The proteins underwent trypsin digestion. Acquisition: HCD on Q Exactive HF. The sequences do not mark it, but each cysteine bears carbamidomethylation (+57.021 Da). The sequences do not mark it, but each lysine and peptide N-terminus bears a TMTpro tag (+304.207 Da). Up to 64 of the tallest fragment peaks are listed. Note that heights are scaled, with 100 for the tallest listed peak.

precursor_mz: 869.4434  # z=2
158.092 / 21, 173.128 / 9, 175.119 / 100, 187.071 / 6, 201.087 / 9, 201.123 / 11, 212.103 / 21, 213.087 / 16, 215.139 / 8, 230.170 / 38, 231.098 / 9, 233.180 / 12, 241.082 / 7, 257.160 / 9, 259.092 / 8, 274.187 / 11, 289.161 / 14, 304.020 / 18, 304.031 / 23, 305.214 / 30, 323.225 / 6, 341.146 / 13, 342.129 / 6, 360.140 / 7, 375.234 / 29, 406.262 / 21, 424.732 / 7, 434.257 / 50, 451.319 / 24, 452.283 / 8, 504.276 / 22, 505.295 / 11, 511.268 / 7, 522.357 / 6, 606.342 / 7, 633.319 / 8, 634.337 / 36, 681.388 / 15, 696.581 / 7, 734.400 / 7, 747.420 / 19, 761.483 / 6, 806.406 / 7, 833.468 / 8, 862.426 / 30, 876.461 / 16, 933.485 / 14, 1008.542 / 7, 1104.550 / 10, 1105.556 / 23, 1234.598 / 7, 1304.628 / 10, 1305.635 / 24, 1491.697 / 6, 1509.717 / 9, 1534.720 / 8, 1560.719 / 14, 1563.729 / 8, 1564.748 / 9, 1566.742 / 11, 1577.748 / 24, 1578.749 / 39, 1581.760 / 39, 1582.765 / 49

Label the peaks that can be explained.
{"y1 +R": 175.119, "y2 +V": 274.187, "y3 +T": 375.234, "y4 +E": 504.276, "y5 +E": 633.319, "y8 +GAT": 862.426, "y10 +LE": 1104.550, "y12 +AE": 1304.628, "b1 +E": 434.257, "b2 +A": 505.295, "b3 +E": 634.337, "b4 +L": 747.420, "b5 +E": 876.461, "b6 +G": 933.485, "y1-NH3": 158.092, "y2-NH3": 257.160, "a1": 406.262, "a3": 606.342, "int. TV-CO": 173.128, "int. EG": 187.071, "int. AE": 201.087, "int. TV": 201.123, "int. TE-H2O": 213.087, "int. TE": 231.098, "int. EE-H2O": 241.082, "int. EE": 259.092, "int. TEE-H2O": 342.129, "int. TEE": 360.140, "whole tag": 305.214}

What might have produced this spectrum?
EAELEGATEETVR
How sure: 99%
Other candidates: none

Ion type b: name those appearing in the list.
b1, b2, b3, b4, b5 and b6.

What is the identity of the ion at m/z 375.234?
The identity of the m/z 375.234 peak is y3: the last 3 residues (TVR), charge 1+.